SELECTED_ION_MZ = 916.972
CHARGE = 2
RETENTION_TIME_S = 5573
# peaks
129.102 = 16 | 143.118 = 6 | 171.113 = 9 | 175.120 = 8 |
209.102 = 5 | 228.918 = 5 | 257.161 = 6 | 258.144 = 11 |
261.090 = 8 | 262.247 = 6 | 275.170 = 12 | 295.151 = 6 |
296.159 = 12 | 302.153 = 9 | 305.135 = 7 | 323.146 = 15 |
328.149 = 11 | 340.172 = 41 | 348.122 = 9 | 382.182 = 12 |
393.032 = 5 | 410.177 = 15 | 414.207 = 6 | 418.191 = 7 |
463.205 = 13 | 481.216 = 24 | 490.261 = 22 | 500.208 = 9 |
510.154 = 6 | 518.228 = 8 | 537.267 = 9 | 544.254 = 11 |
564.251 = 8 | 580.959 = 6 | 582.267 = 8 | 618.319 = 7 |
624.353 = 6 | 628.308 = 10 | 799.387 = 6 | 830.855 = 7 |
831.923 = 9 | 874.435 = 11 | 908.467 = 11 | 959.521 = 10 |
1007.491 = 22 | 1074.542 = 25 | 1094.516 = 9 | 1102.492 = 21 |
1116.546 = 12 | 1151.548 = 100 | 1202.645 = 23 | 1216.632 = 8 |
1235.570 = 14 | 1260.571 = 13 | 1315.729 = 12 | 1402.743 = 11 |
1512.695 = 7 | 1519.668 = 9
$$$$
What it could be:
- AVMESLKDLEVQSQQK - 0.99
Theoretical neutral mass: 1831.9350 Da | Bonds covered: 11 of 15 | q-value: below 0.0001 | Neutral mass: 1831.929 Da
Peak labels:
129.102 y1-H2O
143.118 a2
171.113 b2
257.161 y2-H2O
258.144 y2-NH3
275.170 y2
302.153 b3
348.122 internal MES
490.261 y4
518.228 b5
618.319 y5
831.923 y14++
874.435 b8
908.467 precursor-NH3++
959.521 y8
1074.542 y9
1116.546 b10
1202.645 y10
1315.729 y11
1402.743 y12

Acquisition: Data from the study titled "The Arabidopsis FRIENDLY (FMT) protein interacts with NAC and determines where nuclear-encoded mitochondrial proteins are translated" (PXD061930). Biological source: Arabidopsis thaliana. Sample conditions: material: seedlings; time: 8 days growth, 6 h biotin labelling; medium: liquid medium; extract: streptavidin-purified biotinylated proteins, on-bead trypsin digest. Proteins were digested with trypsin. Note that the instrument was Q Exactive Plus.